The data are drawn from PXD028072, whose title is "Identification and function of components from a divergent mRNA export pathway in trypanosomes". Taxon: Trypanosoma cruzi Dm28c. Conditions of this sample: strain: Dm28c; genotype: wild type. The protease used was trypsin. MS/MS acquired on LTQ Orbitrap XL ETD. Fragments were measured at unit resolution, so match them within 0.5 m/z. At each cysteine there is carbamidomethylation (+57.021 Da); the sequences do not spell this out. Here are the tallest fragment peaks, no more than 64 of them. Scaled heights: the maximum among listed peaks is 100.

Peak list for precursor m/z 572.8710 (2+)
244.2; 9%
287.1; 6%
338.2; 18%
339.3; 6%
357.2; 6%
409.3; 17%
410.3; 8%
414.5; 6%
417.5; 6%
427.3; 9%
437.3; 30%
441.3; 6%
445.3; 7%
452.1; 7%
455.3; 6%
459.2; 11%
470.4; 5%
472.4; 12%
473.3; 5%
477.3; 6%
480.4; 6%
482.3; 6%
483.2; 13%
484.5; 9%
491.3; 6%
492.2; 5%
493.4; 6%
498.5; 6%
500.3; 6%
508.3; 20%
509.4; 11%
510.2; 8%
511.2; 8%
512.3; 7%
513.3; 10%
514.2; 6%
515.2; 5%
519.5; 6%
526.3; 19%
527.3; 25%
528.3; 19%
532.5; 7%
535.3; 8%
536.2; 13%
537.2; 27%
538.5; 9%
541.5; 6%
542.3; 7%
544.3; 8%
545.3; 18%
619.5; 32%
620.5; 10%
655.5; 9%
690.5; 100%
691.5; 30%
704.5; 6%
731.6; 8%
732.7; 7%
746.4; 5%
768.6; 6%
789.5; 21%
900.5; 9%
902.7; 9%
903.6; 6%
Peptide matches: {"ELLVAFLVLK": "near certain"}
Modified residues: none
Formula: C57H97N11O13
Calculated monoisotopic mass: 1143.7267 Da
Intensity explained: 45%
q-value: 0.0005
Protein match: Uncharacterized protein (TCDM_08541, V5BGQ4)
Protein's organism: Trypanosoma cruzi
Order not fixed by the main ion series: E1-L2, L7-K10
Peak labels: 690.5 -> y(6), 619.5 -> y(5), 437.3 -> b(4)-H2O, 691.5 -> y(6) M+1, 789.5 -> y(7), 508.3 -> b(5)-H2O, 526.3 -> b(5), 338.2 -> b(3)-H2O, 472.4 -> y(4), 620.5 -> y(5) M+1, 427.3 -> a(4), 902.7 -> y(8), 655.5 -> b(6)-H2O, 903.6 -> y(8) M+1, 455.3 -> b(4), 768.6 -> b(7)-H2O